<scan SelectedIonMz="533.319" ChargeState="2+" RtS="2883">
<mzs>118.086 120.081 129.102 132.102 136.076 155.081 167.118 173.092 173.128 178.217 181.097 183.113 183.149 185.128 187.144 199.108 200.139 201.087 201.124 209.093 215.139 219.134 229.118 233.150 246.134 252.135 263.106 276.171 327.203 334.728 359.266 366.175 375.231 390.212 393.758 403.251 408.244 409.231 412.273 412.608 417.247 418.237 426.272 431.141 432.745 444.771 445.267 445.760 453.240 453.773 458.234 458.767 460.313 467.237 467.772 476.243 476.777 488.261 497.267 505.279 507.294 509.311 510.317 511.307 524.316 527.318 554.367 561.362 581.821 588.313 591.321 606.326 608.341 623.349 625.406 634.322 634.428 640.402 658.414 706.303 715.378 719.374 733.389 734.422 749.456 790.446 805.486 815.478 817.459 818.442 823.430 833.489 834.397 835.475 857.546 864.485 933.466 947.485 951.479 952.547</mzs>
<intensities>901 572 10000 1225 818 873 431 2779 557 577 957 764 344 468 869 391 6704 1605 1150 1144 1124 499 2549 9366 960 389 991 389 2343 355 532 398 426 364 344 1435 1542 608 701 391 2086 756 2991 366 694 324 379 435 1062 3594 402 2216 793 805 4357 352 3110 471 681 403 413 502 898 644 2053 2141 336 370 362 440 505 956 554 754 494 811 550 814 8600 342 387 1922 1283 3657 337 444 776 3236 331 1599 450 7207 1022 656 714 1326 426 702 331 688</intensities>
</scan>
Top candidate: [-17.0265]-QPAKPTKVTL (confidence 99%)
PTMs: cyclisation to pyroglutamate on the N-terminus; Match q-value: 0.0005; Protein match: Tight junction protein 1 (TJP1, Q07157); Observed mass: 1064.623 Da; Order not shown by the fragments: Q1-P2
Fragment annotation: y1 at 132.10, y2 at 233.15, y4 at 460.31, y5 at 561.36, y6 at 658.41, y7++ at 393.76, y8 at 857.55, b2 at 209.09, b5 at 505.28, b6 at 606.33, b7 at 734.42, b8 at 833.49, b8++ at 417.25, b9++ at 467.77, y2-H2O at 215.14, y6-H2O at 640.40, b3-NH3 at 263.11, b4-H2O at 390.21, b6-H2O at 588.31, b8-H2O at 815.48, b8-H2O++ at 408.24, b9-H2O++ at 458.77, a2 at 181.10, a3 at 252.14, precursor-H2O++ at 524.32, int(VT-CO) at 173.13, int(VT-H2O) at 183.11, int(PT) at 199.11, int(AK) at 200.14, int(VT) at 201.12, int(KPT) at 327.20, int(PTKV) at 426.27, int(PTKVT) at 527.32

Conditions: Origin (species): Homo sapiens. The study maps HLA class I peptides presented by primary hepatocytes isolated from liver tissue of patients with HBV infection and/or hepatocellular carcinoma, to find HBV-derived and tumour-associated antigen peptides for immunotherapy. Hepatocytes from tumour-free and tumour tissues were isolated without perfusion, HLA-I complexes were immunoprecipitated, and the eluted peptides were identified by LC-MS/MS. Sample conditions: extract: HLA-I bound peptides (immunoprecipitation). The peptides were measured without protease digestion. Instrument used: Orbitrap Fusion Lumos. Fragmentation used: HCD.